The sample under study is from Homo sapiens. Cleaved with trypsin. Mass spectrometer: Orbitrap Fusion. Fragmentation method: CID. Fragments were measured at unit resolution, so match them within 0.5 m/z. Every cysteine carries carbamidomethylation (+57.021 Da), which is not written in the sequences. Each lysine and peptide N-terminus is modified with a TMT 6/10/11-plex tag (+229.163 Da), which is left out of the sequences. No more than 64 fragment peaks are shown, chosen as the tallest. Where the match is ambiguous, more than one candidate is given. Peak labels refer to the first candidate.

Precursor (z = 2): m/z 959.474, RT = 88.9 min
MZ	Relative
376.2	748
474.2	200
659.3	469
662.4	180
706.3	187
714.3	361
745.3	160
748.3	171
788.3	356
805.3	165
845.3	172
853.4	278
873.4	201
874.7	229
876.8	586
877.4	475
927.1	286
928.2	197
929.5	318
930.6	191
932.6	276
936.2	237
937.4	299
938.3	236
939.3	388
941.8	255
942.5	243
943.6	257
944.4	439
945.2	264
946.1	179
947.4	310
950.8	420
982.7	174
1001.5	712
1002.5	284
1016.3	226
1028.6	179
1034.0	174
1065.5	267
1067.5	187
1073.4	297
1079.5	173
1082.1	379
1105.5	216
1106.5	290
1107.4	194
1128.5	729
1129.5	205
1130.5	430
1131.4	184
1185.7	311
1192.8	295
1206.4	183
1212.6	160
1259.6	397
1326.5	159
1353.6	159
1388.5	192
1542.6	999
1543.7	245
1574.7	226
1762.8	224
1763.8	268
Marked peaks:
y1 +K 376.2
y4 +NTD 706.3
y5 +F 853.4
y6 +Y 1016.3
y8 +GG 1130.5
y9 +E 1259.6
y10 +E 1388.5
y11 +W 1574.7
b3 +NWE 659.3
b4 +E 788.3
b5 +G 845.3
b7 +GY 1065.5
b8 +F 1212.6
b9 +N 1326.5
b11 +TD 1542.6
y2-NH3 474.2
precursor-H2O++ 950.8
y8 isotope 1131.4
b11 isotope 1543.7
Peptide matches:
1. NWEEGGYFNTDK, probability 99%
Modified residues: only the fixed ones | Calculated monoisotopic mass: 1916.9310 Da | Taxon: Homo sapiens | Neutral mass: 1916.933 Da